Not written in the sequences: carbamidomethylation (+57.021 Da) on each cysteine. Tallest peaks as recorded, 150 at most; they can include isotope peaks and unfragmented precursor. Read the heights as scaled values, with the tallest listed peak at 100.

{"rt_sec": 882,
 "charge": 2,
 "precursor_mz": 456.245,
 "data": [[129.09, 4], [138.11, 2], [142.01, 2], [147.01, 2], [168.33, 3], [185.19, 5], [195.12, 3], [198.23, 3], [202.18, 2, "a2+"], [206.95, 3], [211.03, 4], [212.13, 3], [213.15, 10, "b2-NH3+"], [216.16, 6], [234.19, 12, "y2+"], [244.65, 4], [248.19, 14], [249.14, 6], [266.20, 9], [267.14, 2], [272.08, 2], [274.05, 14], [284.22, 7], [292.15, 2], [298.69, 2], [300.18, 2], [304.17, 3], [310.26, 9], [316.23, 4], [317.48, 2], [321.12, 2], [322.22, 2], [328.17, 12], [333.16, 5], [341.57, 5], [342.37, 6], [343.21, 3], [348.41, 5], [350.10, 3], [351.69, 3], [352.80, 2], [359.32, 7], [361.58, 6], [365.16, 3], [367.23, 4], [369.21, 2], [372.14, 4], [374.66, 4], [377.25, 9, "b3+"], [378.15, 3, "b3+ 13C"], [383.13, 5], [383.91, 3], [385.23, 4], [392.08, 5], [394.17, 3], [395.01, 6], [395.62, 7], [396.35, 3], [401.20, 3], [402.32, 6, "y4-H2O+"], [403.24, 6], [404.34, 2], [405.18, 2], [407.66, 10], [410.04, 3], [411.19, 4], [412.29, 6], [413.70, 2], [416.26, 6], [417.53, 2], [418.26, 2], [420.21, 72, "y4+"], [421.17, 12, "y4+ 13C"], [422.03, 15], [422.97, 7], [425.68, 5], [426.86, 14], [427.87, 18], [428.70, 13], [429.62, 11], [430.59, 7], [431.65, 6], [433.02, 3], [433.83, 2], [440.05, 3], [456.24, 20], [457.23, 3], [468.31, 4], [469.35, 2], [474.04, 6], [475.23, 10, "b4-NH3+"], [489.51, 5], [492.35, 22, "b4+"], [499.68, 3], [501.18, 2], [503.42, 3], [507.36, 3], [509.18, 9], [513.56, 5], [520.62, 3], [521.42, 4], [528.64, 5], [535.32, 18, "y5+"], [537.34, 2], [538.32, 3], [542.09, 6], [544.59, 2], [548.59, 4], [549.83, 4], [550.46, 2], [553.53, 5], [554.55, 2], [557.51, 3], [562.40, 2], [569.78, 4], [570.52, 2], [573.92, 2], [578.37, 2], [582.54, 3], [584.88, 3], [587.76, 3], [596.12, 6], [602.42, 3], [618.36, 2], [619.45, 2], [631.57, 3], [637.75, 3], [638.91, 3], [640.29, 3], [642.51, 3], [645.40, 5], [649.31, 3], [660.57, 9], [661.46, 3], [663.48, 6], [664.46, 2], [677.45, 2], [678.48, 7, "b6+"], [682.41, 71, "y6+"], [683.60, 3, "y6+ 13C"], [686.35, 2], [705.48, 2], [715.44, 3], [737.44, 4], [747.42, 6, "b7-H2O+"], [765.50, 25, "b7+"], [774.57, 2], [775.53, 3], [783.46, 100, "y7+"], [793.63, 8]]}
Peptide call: KTFN[Deamidated]SVSK
Match confidence: 0.99
Competing matches: n/a
PTMs: deamidation on N4
Theoretical neutral mass: 910.4760 Da
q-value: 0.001
Neutral mass: 910.475 Da
Residues the ladder does not order: S5-V6

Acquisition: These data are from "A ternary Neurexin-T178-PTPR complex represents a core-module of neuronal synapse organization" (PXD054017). The study covers Mus musculus and Rattus norvegicus. Experimental condition: material: brain membrane fraction; genotype: HA-NLGN1 knock-in; treatment: affinity purification with anti-HA-NLGN1; method: Orbitrap Elite, CID top10. The proteins underwent trypsin digestion. Fragment masses are of low resolution, good to about 0.5 m/z.